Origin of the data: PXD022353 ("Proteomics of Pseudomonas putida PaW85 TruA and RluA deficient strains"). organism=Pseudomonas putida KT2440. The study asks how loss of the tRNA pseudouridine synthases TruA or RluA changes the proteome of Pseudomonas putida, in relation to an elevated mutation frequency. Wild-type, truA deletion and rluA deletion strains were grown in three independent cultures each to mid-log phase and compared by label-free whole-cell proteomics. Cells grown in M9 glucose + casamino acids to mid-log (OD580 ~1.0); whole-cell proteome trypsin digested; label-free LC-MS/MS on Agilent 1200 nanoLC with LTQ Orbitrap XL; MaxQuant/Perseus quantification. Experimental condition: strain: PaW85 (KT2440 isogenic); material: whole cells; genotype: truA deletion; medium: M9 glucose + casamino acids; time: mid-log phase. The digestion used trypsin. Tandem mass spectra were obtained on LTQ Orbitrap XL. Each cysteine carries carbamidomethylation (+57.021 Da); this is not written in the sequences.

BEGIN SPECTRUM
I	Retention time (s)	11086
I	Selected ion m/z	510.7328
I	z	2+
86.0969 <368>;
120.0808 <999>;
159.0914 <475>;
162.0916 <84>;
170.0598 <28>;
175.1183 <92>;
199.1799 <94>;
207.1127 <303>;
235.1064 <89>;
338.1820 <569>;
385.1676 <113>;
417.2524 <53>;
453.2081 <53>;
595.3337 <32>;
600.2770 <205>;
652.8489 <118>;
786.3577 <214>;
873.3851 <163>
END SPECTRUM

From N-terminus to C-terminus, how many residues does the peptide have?
Its length is 7 residues.

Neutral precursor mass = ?
Multiplying (m/z − 1.00728) by 2 gives a neutral mass of 1019.451 Da.

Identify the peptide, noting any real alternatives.
FSWFDYR
How sure: 99%

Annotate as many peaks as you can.
imm(F)	120.0808
imm(W)	159.0914
y1	175.1183
a2	207.1127
b2	235.1064
y2	338.1820
y5-NH3 2+	385.1676
y3	453.2081
y4	600.2770
y5	786.3577
y6	873.3851